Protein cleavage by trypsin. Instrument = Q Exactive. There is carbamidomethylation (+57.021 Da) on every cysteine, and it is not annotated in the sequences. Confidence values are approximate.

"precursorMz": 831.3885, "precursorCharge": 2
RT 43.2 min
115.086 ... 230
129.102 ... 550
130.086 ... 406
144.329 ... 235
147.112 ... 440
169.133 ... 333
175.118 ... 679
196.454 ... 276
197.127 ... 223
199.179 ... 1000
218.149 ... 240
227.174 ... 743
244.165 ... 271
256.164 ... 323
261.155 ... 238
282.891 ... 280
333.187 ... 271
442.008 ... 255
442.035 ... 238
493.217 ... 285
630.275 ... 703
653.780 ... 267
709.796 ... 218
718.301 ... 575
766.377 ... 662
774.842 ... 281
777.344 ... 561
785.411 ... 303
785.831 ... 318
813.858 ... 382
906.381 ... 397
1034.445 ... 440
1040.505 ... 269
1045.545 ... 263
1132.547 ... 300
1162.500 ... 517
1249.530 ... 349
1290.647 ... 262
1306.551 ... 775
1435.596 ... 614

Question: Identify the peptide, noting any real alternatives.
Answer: {"ILEGSGAQEFHCSAR": "99%"}

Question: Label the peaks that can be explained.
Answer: 175.118: y1; 199.179: a2; 227.174: b2; 333.187: y3; 493.217: y4; 630.275: y5; 653.780: y12++; 718.301: y13++; 774.842: y14++; 777.344: y6; 906.381: y7; 1034.445: y8; 1162.500: y10; 1249.530: y11; 1306.551: y12; 1435.596: y13

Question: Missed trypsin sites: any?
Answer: Count: 0.